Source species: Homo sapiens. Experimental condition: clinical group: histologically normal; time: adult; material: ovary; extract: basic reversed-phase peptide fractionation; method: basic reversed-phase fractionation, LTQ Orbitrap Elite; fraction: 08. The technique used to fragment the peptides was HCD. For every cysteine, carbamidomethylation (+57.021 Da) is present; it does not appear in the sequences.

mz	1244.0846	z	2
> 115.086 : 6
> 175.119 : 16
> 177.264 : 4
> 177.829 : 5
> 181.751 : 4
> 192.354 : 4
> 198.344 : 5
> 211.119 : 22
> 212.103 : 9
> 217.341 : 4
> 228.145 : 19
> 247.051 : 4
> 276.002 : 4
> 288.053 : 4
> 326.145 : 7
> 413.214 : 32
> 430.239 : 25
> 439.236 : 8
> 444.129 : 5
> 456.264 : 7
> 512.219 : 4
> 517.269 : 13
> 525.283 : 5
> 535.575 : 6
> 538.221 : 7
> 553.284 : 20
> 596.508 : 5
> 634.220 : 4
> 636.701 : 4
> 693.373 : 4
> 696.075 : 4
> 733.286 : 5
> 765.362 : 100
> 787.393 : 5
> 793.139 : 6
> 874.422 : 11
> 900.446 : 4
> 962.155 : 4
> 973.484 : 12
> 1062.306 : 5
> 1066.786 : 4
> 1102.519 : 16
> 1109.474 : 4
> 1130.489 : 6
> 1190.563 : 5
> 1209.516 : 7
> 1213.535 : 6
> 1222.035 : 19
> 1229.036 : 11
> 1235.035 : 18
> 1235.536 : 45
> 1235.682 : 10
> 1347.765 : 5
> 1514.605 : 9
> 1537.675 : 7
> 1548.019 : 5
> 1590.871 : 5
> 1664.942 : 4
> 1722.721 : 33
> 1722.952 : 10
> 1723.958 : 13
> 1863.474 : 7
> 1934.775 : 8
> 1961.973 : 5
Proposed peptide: ARPNNPDWGTFEEVSGNVSPGTR
Estimated confidence: 90%
Modified residues: none
Share of listed intensity explained: 42%
Backbone bonds with an ion: 9 of 22
Protein match: Fibrinogen alpha chain (FGA, P02671)
Protein positions: 403-425
Assigned peaks:
> 115.086 : 6 (?)
> 175.119 : 16 (y1+)
> 177.264 : 4 (?)
> 177.829 : 5 (?)
> 181.751 : 4 (?)
> 192.354 : 4 (?)
> 198.344 : 5 (?)
> 211.119 : 22 (b2-NH3+)
> 212.103 : 9 (?)
> 217.341 : 4 (?)
> 228.145 : 19 (b2+)
> 247.051 : 4 (?)
> 276.002 : 4 (?)
> 288.053 : 4 (?)
> 326.145 : 7 (internal PNN)
> 413.214 : 32 (y4-NH3+)
> 430.239 : 25 (y4+)
> 439.236 : 8 (b4+)
> 444.129 : 5 (?)
> 456.264 : 7 (?)
> 512.219 : 4 (?)
> 517.269 : 13 (y5+)
> 525.283 : 5 (a5+)
> 535.575 : 6 (?)
> 538.221 : 7 (internal PNNPD)
> 553.284 : 20 (b5+)
> 596.508 : 5 (?)
> 634.220 : 4 (?)
> 636.701 : 4 (?)
> 693.373 : 4 (?)
> 696.075 : 4 (?)
> 733.286 : 5 (?)
> 765.362 : 100 (b7+)
> 787.393 : 5 (y8+)
> 793.139 : 6 (?)
> 874.422 : 11 (y9+)
> 900.446 : 4 (?)
> 962.155 : 4 (?)
> 973.484 : 12 (?)
> 1062.306 : 5 (?)
> 1066.786 : 4 (?)
> 1102.519 : 16 (?)
> 1109.474 : 4 (?)
> 1130.489 : 6 (?)
> 1190.563 : 5 (?)
> 1209.516 : 7 (?)
> 1213.535 : 6 (?)
> 1222.035 : 19 (?)
> 1229.036 : 11 (?)
> 1235.035 : 18 (?)
> 1235.536 : 45 (?)
> 1235.682 : 10 (?)
> 1347.765 : 5 (?)
> 1514.605 : 9 (?)
> 1537.675 : 7 (?)
> 1548.019 : 5 (?)
> 1590.871 : 5 (?)
> 1664.942 : 4 (?)
> 1722.721 : 33 (?)
> 1722.952 : 10 (?)
> 1723.958 : 13 (?)
> 1863.474 : 7 (?)
> 1934.775 : 8 (?)
> 1961.973 : 5 (?)